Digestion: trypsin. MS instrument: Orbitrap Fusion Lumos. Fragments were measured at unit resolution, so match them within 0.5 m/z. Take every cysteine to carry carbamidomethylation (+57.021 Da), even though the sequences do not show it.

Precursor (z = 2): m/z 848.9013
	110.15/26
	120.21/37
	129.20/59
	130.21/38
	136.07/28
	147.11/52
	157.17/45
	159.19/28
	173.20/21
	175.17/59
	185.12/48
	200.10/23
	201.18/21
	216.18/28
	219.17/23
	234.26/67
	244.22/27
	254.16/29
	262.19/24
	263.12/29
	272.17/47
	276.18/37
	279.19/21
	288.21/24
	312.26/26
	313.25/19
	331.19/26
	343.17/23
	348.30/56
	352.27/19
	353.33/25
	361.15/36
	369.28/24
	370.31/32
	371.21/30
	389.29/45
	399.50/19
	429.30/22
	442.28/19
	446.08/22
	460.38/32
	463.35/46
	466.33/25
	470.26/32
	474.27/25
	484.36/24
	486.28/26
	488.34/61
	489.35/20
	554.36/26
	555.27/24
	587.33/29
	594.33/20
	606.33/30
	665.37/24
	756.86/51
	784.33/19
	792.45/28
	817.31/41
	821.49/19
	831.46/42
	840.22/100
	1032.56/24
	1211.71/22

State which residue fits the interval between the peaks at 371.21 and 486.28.
They sit 115.07 apart, and that matches aspartate (D) (residue mass 115.03).

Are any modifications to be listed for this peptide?
No modifications to list.

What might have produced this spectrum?
* LASVDQFRDAMDNSK (confidence 99%)

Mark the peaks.
y1+ 147.11; y2+ 234.26; y3+ 348.30; y4+ 463.35; y5+ 594.33; y6+ 665.37; y10++ 606.33; y13++ 756.86; y14++ 792.45; b2+ 185.12; b3+ 272.17; b4+ 371.21; b5+ 486.28; b9+ 1032.56; y1-H2O+ 129.20; y2-H2O+ 216.18; y3-NH3+ 331.19; b3-H2O+ 254.16; b4-H2O+ 353.33; a2+ 157.17; a3+ 244.22; a4+ 343.17; p-H2O++ 840.22; F immonium 120.21

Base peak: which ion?
m/z: 840.22 | Ion: p-H2O++ | Description: the whole peptide after loss of water